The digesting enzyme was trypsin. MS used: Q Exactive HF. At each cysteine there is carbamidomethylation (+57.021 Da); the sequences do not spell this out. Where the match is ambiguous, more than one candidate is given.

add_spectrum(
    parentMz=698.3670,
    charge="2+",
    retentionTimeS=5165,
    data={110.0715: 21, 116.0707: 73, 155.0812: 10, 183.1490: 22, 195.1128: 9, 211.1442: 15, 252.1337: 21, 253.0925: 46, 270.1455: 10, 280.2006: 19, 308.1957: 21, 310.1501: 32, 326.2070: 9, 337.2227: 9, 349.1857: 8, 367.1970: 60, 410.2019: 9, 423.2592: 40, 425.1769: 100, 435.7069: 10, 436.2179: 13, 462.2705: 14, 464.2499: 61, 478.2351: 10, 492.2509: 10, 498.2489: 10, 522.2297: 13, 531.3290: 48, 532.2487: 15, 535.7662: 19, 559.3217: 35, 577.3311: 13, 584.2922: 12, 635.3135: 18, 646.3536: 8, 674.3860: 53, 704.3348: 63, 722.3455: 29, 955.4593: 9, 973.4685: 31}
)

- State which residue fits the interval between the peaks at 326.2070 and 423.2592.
  Measured gap 97.0522 versus residue mass 97.0528: a match to proline (P).

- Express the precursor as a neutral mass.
  A neutral mass of 1394.719 Da follows from (m/z − 1.00728) × 2.

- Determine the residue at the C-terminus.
  It is proline (P).

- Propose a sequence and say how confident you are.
  TAHDPISPPGPPIP - 99%

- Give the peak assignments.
  110.0715 → immonium H
116.0707 → y1
155.0812 → b2-H2O
195.1128 → int PP
211.1442 → y2-H2O
252.1337 → int PPG
253.0925 → int HD
308.1957 → y3-H2O
310.1501 → b3
326.2070 → y3
349.1857 → int PPGP
410.2019 → b8^2+
423.2592 → y4
425.1769 → b4
462.2705 → int PGPPI
478.2351 → b10-H2O^2+
522.2297 → b5
535.7662 → b11^2+
559.3217 → int PPGPPI
577.3311 → y6
584.2922 → b12^2+
635.3135 → b6
674.3860 → y7
704.3348 → b7-H2O
722.3455 → b7
955.4593 → b10-H2O
973.4685 → b10